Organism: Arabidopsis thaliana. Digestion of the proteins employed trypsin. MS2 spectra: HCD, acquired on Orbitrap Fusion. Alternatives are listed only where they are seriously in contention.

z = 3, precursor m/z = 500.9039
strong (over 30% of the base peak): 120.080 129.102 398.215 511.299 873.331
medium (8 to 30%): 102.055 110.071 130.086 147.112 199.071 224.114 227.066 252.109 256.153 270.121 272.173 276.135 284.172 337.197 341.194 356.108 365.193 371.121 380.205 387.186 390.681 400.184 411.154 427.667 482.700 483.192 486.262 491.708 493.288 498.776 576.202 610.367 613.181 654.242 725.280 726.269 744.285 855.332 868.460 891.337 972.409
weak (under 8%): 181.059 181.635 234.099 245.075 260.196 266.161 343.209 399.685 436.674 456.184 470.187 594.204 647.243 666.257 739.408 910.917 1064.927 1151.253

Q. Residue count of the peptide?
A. 13 residues in total.

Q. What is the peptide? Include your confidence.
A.
#1 EDEMKEEVIGGHK [confident, 99%]

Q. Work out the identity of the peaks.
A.
a1	102.055
imm H	110.071
y1-H2O	129.102
y1-NH3	130.086
y1	147.112
b2-H2O	227.066
b2	245.075
internal GGH	252.109
y5^2	256.153
y2-H2O	266.161
y2	284.172
y3	341.194
b3-H2O	356.108
internal IGGH	365.193
y4-H2O	380.205
internal KEE	387.186
y4	398.215
y9^2	498.776
y5	511.299
y6	610.367
y7	739.408
b6-H2O	744.285
y8	868.460
b7-H2O	873.331
b7	891.337
b8-H2O	972.409

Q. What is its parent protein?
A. Thioredoxin-like 3-1, chloroplastic (WCRKC1, Q9FG36), residues 182 to 194 (other genes whose proteins hold it: 2).

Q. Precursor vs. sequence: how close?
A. The calculated m/z equals 500.9048; accordingly, the error equals -1.8 ppm.

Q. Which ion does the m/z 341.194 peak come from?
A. Ion y3 is the peak at m/z 341.194: the last 3 residues (GHK), charge 1+.